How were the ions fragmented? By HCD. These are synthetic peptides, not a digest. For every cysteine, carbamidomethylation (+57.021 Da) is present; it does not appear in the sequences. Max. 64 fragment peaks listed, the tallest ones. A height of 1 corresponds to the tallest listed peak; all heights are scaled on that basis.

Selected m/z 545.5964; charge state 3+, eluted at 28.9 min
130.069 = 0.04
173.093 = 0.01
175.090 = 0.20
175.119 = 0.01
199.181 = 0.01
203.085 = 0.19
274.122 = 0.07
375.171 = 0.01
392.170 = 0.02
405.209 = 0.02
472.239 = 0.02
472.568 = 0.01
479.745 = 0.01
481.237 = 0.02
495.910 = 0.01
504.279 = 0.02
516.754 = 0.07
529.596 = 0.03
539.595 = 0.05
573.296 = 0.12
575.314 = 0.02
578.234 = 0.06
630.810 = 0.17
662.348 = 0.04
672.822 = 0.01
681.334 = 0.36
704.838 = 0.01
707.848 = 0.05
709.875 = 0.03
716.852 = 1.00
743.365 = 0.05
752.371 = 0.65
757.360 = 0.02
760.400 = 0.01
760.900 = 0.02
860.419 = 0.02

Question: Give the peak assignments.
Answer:
m/z 173.093: int. AT
m/z 175.090: a2
m/z 175.119: y1
m/z 203.085: b2
m/z 274.122: b3
m/z 375.171: b4
m/z 392.170: y3
m/z 479.745: b9^2
m/z 481.237: y8^2
m/z 516.754: y9^2
m/z 539.595: precursor-18^3
m/z 573.296: y10^2
m/z 578.234: y5
m/z 630.810: y11^2
m/z 672.822: y12-17^2
m/z 681.334: y12^2
m/z 707.848: y13-18^2
m/z 716.852: y13^2
m/z 743.365: y14-18^2
m/z 752.371: y14^2

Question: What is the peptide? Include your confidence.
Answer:
  MAATDIARQVGEGCR	0.99

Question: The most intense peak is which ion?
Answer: Peak m/z 716.852 -> y13^2: the last 13 residues (ATDIARQVGEGCR), charge 2+.

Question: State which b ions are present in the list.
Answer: b2, b3, b4 and b9.

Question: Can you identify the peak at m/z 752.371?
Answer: m/z 752.371, ion y14^2, the last 14 residues (AATDIARQVGEGCR), charge 2+.

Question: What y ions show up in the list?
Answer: y1, y3, y5, y8, y9, y10, y11, y12, y13 and y14.